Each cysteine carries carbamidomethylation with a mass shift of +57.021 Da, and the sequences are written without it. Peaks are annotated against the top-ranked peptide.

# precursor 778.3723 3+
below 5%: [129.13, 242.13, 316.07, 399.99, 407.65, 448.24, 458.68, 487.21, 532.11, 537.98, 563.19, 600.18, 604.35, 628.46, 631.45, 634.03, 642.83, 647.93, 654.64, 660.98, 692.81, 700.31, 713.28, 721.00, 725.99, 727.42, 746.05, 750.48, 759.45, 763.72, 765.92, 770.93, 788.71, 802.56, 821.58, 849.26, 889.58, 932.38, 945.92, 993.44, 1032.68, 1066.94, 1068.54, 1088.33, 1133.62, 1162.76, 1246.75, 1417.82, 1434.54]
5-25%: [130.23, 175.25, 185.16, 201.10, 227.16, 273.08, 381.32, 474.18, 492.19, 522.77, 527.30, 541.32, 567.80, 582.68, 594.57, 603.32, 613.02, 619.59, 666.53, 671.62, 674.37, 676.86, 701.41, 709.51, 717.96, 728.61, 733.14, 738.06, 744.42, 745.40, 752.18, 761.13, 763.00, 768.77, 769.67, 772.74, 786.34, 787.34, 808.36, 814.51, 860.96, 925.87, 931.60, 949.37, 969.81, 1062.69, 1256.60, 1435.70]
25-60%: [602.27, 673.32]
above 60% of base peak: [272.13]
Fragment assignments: 129.13 is a2, 175.25 is y1, 272.13 is y2, 474.18 is y4, 602.27 is y6, 603.32 is y6 M+1, 631.45 is b8, 673.32 is y7, 674.37 is y7 M+1, 717.96 is b16++, 745.40 is b9, 786.34 is y8, 787.34 is y8 M+1, 1062.69 is b12, 1133.62 is b13, 1434.54 is b16
Putative peptide: VGATSGSANSVMAEDGLLAGASDPR (99%)
Modified residues: none | Chemical formula: C94H157N29O38S | Monoisotopic mass: 2332.0965 Da | Error: -0.6 ppm | Share of listed intensity explained: 38% | Cleavages seen: 11 of 24 | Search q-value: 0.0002 | Stretches of unproven order: V1-A8, S10-M12, E14-G16, G20-A21, S22-D23

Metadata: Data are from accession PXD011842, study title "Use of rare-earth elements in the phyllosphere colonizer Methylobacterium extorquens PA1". Sample: Methylorubrum extorquens PA1. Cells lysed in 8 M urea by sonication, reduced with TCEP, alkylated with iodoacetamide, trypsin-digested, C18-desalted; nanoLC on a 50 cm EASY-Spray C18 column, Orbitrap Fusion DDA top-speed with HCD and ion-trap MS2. Sample details: strain: PA1; material: bacterial cells; setting: in planta (Arabidopsis thaliana phyllosphere). Protease: trypsin. MS/MS on Orbitrap Fusion, fragmentation by HCD. Expect fragment mass errors of up to 0.5 m/z.